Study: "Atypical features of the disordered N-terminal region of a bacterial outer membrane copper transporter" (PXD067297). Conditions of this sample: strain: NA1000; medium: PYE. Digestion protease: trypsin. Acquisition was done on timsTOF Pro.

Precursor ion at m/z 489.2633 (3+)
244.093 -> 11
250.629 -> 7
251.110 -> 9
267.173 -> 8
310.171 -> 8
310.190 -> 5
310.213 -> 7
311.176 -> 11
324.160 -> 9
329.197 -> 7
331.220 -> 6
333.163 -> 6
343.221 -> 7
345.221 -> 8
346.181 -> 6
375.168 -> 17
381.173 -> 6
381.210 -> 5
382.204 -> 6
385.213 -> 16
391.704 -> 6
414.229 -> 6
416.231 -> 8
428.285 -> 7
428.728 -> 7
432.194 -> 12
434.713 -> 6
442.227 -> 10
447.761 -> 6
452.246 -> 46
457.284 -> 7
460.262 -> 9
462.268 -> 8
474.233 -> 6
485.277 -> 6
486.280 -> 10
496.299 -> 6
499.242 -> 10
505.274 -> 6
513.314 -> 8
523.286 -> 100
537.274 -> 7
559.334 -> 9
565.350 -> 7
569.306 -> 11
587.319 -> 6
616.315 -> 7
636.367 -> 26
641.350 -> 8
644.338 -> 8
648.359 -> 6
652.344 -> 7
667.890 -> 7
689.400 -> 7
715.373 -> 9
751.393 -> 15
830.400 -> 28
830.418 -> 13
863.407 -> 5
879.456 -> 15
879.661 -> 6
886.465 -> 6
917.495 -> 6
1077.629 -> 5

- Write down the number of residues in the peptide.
  Peptide length = 14 residues.

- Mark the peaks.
  310.171: y2 +YK; 381.210: y3 +A; 452.246: y4 +A; 523.286: y5 +A; 636.367: y6 +I; 751.393: y7 +D; 879.456: y9 +GA; 375.168: b3 +MKD; 587.319: b5 +LV; 644.338: b6 +G; 715.373: b7 +A; 830.400: b8 +D; 569.306: b5-H2O; 244.093: int(GAD)

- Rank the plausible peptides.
  MKDLVGADIAAAYK
Reliability: 0.99
Alternative assignments: none

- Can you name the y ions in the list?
  y2, y3, y4, y5, y6, y7 and y9.

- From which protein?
  Polyribonucleotide nucleotidyltransferase (pnp, B8GWZ0), residues 245 to 258.

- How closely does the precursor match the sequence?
  theoretical_mz=489.2622; error=+2.3 ppm.